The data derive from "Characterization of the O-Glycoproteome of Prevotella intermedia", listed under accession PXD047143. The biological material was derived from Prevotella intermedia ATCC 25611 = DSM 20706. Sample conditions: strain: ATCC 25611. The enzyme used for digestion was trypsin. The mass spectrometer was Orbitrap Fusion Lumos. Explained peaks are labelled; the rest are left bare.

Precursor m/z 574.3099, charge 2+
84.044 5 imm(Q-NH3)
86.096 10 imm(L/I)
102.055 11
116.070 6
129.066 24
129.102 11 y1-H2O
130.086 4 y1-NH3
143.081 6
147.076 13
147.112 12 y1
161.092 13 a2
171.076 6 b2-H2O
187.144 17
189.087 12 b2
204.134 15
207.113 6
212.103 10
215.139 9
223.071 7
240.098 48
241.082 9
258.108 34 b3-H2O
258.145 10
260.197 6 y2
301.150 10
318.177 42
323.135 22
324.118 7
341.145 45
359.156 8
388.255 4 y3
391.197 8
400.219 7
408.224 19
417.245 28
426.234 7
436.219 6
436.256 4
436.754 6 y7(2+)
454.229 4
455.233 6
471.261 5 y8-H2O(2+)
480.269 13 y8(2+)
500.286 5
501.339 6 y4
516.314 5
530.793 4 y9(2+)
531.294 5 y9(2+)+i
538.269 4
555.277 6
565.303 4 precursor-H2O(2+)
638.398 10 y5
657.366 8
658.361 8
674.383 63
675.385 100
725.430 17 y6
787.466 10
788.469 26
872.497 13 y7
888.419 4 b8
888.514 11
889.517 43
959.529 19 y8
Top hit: STSFSHLQLK
Confidence: 99%
Other possibilities: nothing close
Modified residues: none
Elemental formula: C51H82N14O16
Monoisotopic mass: 1146.6033 Da
Error: +1.7 ppm
Backbone bonds with an ion: 9 of 9